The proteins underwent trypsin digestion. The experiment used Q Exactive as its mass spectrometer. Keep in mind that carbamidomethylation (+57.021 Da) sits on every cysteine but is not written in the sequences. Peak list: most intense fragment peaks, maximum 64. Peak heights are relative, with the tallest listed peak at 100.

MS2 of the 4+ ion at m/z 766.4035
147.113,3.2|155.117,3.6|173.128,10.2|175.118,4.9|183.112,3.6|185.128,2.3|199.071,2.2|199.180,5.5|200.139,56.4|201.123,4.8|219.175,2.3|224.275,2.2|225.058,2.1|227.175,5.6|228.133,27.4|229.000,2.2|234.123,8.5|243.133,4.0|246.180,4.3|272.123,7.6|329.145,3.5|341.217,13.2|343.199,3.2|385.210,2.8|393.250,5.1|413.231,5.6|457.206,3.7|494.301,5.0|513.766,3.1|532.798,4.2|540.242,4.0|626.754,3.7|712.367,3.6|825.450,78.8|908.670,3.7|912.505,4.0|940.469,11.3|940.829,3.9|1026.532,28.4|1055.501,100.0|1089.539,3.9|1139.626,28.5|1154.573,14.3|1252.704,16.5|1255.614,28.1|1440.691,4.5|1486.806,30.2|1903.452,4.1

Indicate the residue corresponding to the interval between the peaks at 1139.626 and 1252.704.
The gap equals 113.078 and corresponds to leucine or isoleucine (L/I), which has a residue mass of 113.084.

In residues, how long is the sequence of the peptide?
Peptide length = 28 residues.

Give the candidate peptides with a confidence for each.
NIILEEGKEILVGDVGQTVDDPYATFVK
Confidence: near certain
Competing matches: -

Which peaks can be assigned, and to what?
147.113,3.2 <y1>|155.117,3.6 <none>|173.128,10.2 <internal TV-CO>|175.118,4.9 <none>|183.112,3.6 <internal TV-H2O>|185.128,2.3 <none>|199.071,2.2 <none>|199.180,5.5 <internal II-CO>|200.139,56.4 <a2>|201.123,4.8 <internal TV>|219.175,2.3 <none>|224.275,2.2 <none>|225.058,2.1 <none>|227.175,5.6 <internal II>|228.133,27.4 <b2>|229.000,2.2 <none>|234.123,8.5 <none>|243.133,4.0 <internal LE>|246.180,4.3 <y2>|272.123,7.6 <internal VGD>|329.145,3.5 <internal GDVG>|341.217,13.2 <b3>|343.199,3.2 <none>|385.210,2.8 <none>|393.250,5.1 <y3>|413.231,5.6 <y7 2+>|457.206,3.7 <none>|494.301,5.0 <y4>|513.766,3.1 <none>|532.798,4.2 <none>|540.242,4.0 <none>|626.754,3.7 <none>|712.367,3.6 <none>|825.450,78.8 <y7>|908.670,3.7 <none>|912.505,4.0 <none>|940.469,11.3 <y8>|940.829,3.9 <none>|1026.532,28.4 <b9>|1055.501,100.0 <y9>|1089.539,3.9 <none>|1139.626,28.5 <b10>|1154.573,14.3 <y10>|1252.704,16.5 <b11>|1255.614,28.1 <y11>|1440.691,4.5 <y13>|1486.806,30.2 <none>|1903.452,4.1 <none>

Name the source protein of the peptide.
Cofilin-1 (CFL1, P23528), residues 46 to 73.

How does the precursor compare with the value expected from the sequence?
The calculated value is m/z 766.4038, and the resulting error is -0.3 ppm.